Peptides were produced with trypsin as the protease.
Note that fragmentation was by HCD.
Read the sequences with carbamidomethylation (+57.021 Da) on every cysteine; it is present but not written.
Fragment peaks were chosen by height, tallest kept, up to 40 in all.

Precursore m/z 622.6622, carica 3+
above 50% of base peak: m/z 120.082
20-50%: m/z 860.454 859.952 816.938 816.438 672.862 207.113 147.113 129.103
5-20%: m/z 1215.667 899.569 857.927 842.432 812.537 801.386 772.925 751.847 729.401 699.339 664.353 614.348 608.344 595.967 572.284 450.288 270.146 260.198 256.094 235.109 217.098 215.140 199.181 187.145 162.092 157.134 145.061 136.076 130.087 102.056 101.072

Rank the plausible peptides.
1. FSSSIENSDSPVRSILK (0.99)

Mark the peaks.
Imm-F 120.082
y(15)^2+ isotope 816.938
y(15)^2+ 816.438
a(2) 207.113
y(12)^2+ 672.862
y(1) 147.113
y(16)^2+ isotope 860.454
y(1)-18 129.103
y(16)^2+ 859.952
y(11)^2+ 608.344
y(2) 260.198
y(14)^2+ 772.925
y(1)-17 130.087
b(2) 235.109
y(13)^2+ 729.401
Imm-E 102.056
b(2)-18 217.098
y(8)^2+ 450.288
y(11) 1215.667
y(8) 899.569
y(12)-17^2+ 664.353
y(3)^2+ 187.145
y(7) 812.537

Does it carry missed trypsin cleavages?
1, located after R13.

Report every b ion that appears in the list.
b2.